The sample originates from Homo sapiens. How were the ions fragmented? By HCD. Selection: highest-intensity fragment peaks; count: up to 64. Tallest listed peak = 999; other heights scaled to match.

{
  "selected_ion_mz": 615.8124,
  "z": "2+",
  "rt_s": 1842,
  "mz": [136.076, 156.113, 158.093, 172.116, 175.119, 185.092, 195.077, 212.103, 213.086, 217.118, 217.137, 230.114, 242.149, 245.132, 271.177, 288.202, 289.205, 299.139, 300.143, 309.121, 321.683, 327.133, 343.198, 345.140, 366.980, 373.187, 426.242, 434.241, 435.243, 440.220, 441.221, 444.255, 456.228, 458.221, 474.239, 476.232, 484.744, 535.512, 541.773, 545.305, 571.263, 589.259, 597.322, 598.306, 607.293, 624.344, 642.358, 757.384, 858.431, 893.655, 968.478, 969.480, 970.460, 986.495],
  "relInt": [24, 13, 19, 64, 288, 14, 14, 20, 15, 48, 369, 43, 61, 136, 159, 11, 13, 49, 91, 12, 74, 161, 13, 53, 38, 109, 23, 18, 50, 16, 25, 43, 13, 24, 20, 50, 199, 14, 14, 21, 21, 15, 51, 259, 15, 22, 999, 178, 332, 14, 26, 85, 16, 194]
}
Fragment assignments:
mz,ion
217.118,y2 +PT
444.255,y4 +AR
545.305,y5 +T
642.358,y6 +P
321.683,y6²⁺
757.384,y7 +D
858.431,y8 +T
986.495,y9 +Q
245.132,b2 +ML
373.187,b3 +Q
474.239,b4 +T
589.259,b5 +D
426.242,y4-H2O
624.344,y6-H2O
968.478,y9-H2O
484.744,y9-H2O²⁺
541.773,y10-NH3²⁺
456.228,b4-H2O
217.137,a2
607.293,precursor-NH3²⁺
185.092,internal DP-CO
212.103,internal QT-H2O
213.086,internal DP
230.114,internal QT
242.149,internal LQ
327.133,internal QTD-H2O
343.198,internal LQT
345.140,internal QTD
Leading candidate: MLQTDPTARPT
Est. probability: 0.99
Share of listed intensity explained: 69%
Protein match: Serine/threonine-protein kinase PLK1 (PLK1, P53350)
Organism: Homo sapiens
Measured neutral mass: 1229.610 Da
Residues whose order the peaks leave open: M1-L2, A8-R9, P10-T11